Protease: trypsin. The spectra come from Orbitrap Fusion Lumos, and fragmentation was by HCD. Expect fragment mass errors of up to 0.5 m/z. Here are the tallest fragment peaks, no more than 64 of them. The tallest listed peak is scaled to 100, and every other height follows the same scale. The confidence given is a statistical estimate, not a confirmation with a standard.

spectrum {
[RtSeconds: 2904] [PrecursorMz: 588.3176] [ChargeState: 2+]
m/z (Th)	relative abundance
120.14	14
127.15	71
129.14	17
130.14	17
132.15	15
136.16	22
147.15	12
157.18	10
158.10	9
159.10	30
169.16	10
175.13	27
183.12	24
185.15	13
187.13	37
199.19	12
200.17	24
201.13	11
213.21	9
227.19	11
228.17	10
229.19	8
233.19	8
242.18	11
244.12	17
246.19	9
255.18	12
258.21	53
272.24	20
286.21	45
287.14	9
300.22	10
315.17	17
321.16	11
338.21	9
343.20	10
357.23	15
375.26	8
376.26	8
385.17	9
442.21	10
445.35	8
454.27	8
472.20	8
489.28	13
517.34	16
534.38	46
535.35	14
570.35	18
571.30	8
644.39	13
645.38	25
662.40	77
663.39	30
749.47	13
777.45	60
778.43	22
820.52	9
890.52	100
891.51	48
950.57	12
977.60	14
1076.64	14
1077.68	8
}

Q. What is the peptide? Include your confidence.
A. VWLDQPVYR - 99%

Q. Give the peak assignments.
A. 136.16 -> immonium Y; 157.18 -> y1-H2O; 159.10 -> immonium W; 175.13 -> y1; 258.21 -> a2; 286.21 -> b2; 321.16 -> y2-NH3; 338.21 -> y2; 517.34 -> y4-NH3; 534.38 -> y4; 535.35 -> y4 13C; 645.38 -> y5-NH3; 662.40 -> y5; 663.39 -> y5 13C; 777.45 -> y6; 778.43 -> y6 13C; 820.52 -> b7-H2O; 890.52 -> y7; 891.51 -> y7 13C; 1076.64 -> y8; 1077.68 -> y8 13C

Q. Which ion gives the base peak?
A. m/z 890.52 represents y7, namely the last 7 residues (LDQPVYR), charge 1+.

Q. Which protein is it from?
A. P27 protein (Tb11.0300, Q4FKH8), residues 153 to 161 (shared; other genes: 1).

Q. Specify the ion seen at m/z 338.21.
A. Peak at m/z 338.21, assigned y2: the last 2 residues (YR), charge 1+.

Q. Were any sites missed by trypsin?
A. There are none.